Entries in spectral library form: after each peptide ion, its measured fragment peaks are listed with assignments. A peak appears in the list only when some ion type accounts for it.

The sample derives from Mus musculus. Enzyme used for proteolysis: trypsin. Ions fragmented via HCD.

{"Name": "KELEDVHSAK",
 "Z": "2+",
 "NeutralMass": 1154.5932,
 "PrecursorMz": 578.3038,
 "masses": [84.081, 86.096, 110.072, 129.102, 130.087, 147.113, 218.151, 240.133, 258.145, 305.182, 442.243, 460.725, 541.308, 569.788, 656.343, 898.464, 1027.497],
 "heights": [690, 74, 222, 999, 104, 176, 170, 249, 217, 210, 177, 101, 141, 99, 110, 262, 205],
 "label": ["immonium K-17", "immonium L/I", "immonium H", "y(1)-18", "y(1)-17", "y(1)", "y(2)", "b(2)-18", "b(2)", "y(3)", "y(4)", "b(8)-18^2", "y(5)", "precursor-17^2", "y(6)", "y(8)", "y(9)"]}
Certainty: high

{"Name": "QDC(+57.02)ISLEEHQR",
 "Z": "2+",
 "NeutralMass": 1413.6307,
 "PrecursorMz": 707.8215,
 "masses": [110.072, 133.044, 175.119, 226.080, 227.068, 244.093, 303.179, 386.114, 387.096, 404.122, 440.238, 569.286, 586.280, 587.223, 698.323, 698.817, 811.404, 898.437, 1011.530, 1171.559, 1286.580],
 "heights": [290, 197, 506, 126, 92, 218, 197, 79, 538, 350, 257, 344, 115, 88, 506, 580, 349, 999, 273, 155, 107],
 "label": ["immonium H", "immonium C(cam)", "y(1)", "b(2)-18", "b(2)-17", "b(2)", "y(2)", "b(3)-18", "b(3)-17", "b(3)", "y(3)", "y(4)", "y(9)^2", "b(5)-17", "y(5)", "precursor-18^2", "y(6)", "y(7)", "y(8)", "y(9)", "y(10)"]}
Certainty: high

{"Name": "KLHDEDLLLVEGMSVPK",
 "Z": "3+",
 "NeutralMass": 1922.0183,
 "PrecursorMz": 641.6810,
 "masses": [147.113, 244.165, 426.216, 482.760, 539.300, 618.328, 738.346, 747.370, 846.438, 851.423, 959.530, 964.508, 1077.594],
 "heights": [325, 999, 330, 476, 285, 595, 256, 697, 555, 641, 248, 905, 462],
 "label": ["y(1)", "y(2)", "b(7)^2", "b(8)^2", "b(9)^2", "y(6)", "b(6)", "y(7)", "y(8)", "b(7)", "y(9)", "b(8)", "b(9)"]}
Certainty: high